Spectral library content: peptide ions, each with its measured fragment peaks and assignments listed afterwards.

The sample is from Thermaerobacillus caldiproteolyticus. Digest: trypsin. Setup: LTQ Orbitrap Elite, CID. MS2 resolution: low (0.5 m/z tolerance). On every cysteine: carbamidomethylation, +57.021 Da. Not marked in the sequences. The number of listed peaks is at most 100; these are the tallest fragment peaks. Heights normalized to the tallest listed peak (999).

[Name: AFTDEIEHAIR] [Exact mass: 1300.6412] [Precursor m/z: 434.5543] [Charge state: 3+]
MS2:
191.03 [131] [a2]
191.98 [15]
219.02 [131] [b2]
248.66 [23] [y4^2]
288.29 [14]
303.06 [10]
320.17 [26] [b3]
320.95 [13]
322.06 [11]
322.84 [17]
350.11 [12]
355.86 [119]
359.22 [29] [y3]
362.02 [10]
363.16 [33]
369.87 [28] [y6^2]
388.93 [82]
405.02 [217]
407.37 [12]
411.26 [17]
412.84 [14]
416.31 [12]
417.16 [44] [b4-H2O]
418.19 [20]
422.45 [22]
423.08 [49]
425.31 [53]
428.55 [126] [p-H2O^3]
463.34 [27]
491.80 [96] [y8^2]
492.41 [15]
496.56 [23]
498.89 [13]
533.48 [73]
542.46 [999] [y9^2]
543.58 [35]
546.20 [11]
547.71 [54]
571.88 [16]
582.94 [188]
606.99 [205] [y10-H2O^2]
611.95 [10]
615.99 [41] [y10^2]
625.56 [10]
Confidence in the match: 99%